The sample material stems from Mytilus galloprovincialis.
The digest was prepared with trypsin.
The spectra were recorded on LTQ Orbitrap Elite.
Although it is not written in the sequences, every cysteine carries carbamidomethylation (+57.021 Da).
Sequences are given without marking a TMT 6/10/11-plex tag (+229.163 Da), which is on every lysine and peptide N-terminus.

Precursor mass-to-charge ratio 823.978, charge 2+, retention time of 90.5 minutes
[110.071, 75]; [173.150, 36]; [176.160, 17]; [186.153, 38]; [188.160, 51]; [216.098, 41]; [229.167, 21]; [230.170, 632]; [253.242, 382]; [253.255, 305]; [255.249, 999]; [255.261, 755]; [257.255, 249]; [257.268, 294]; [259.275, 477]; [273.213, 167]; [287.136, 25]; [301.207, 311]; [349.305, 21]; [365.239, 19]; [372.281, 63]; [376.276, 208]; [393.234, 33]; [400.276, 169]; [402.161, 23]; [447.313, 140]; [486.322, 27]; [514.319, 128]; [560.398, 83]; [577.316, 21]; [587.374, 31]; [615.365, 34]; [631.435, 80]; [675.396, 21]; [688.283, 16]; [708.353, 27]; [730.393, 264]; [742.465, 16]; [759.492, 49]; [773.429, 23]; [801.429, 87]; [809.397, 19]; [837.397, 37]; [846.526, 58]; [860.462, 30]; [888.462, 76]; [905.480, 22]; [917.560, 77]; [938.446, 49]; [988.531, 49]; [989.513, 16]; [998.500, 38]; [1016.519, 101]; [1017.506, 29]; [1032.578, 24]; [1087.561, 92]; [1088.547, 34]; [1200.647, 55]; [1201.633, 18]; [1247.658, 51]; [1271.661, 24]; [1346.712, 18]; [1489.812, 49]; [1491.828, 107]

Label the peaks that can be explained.
ion	m/z
y(1) +K	376.276
y(2) +A	447.313
y(3) +L	560.398
y(4) +A	631.435
y(5) +Q	759.492
y(6) +S	846.526
y(7) +A	917.560
y(8) +D	1032.578
b(1) +A	301.207
b(2) +V	400.276
b(3) +N	514.319
b(4) +T	615.365
b(5) +D	730.393
b(6) +A	801.429
b(7) +S	888.462
b(8) +Q	1016.519
b(9) +A	1087.561
b(10) +L	1200.647
y(5)-NH3	742.465
b(8)-H2O	998.500
a(1)	273.213
a(2)	372.281
a(3)	486.322
a(4)	587.374
a(7)	860.462
a(8)	988.531
internal-ASQ	287.136
internal-NTDA	402.161
cleaved tag	230.170

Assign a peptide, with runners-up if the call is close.
AVNTDASQALAK [0.99]

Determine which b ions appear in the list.
b1, b2, b3, b4, b5, b6, b7, b8, b9 and b10.